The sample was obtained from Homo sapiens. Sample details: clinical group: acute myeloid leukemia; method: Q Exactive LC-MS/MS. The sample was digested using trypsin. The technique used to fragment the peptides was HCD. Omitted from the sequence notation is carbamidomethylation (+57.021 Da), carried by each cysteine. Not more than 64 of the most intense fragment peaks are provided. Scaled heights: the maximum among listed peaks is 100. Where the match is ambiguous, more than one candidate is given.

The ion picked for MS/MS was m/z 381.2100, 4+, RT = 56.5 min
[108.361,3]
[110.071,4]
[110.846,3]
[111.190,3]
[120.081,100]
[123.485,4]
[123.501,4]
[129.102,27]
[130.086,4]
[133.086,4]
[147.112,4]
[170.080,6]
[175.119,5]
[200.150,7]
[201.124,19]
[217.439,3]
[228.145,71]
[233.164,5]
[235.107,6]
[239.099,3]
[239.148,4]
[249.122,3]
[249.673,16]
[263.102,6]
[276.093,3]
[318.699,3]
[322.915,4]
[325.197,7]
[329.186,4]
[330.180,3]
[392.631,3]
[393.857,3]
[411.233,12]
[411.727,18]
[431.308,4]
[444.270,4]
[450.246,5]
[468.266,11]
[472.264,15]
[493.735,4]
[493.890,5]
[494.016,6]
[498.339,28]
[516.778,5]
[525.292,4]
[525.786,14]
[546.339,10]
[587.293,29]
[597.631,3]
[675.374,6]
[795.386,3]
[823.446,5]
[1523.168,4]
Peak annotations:
147.11  y1
431.31  y3
546.34  y4
675.37  y5
411.73  y6^2
468.27  y7^2
525.79  y8^2
228.15  b2
325.20  b3
472.26  b4
587.29  b5
129.10  y1-18
130.09  y1-17
329.19  y5-18^2
516.78  y8-18^2
200.15  a2
444.27  a4
235.11  int. FD-28
263.10  int. FD
120.08  immonium F
What it could be:
1. RAPFDLFEN[Deamidated]RKK (prob. 99%)
Mods: deamidation on N9
Calculated mass: 1520.8100 Da
Bond coverage: 9 of 11
Protein match: Heat shock protein HSP 90-alpha (HSP90AA1, P07900)
Residues: 346-357
Observed mass: 1520.811 Da